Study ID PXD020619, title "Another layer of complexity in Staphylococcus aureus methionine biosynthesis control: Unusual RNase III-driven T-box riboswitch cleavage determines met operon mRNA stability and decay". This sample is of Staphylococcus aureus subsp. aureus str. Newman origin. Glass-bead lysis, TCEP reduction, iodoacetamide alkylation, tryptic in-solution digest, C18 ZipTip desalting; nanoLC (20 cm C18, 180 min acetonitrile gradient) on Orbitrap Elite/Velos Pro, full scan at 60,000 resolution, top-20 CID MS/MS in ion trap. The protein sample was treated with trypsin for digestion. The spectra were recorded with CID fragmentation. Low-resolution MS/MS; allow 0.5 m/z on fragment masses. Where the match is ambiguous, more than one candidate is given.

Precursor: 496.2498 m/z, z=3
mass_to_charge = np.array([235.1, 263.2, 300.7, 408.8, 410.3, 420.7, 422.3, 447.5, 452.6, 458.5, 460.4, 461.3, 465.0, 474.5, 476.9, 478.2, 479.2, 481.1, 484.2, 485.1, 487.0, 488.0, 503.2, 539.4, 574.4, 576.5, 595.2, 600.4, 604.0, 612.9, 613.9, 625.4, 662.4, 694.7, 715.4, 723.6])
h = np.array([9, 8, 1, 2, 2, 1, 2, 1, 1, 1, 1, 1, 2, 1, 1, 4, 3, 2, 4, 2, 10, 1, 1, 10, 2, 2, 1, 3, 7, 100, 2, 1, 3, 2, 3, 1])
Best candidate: YVFSFKDPNANGK
How sure: 0.99
Modified residues: none
Formula: C69H99N17O20
Calculated monoisotopic mass: 1485.7252 Da
Precursor error: +1.6 ppm
Cleavages seen: 5 of 12
Species: Staphylococcus aureus
Measured neutral mass: 1485.728 Da
Order not fixed by the main ion series: Y1-V2, S4-F5, P8-K13
Annotated peaks: {"612.9": "y11^2+", "539.4": "y10^2+", "487.0": "y9-H2O^2+", "235.1": "a2", "263.2": "b2", "604.0": "y11-H2O^2+", "600.4": "y6", "715.4": "y7", "422.3": "y8^2+"}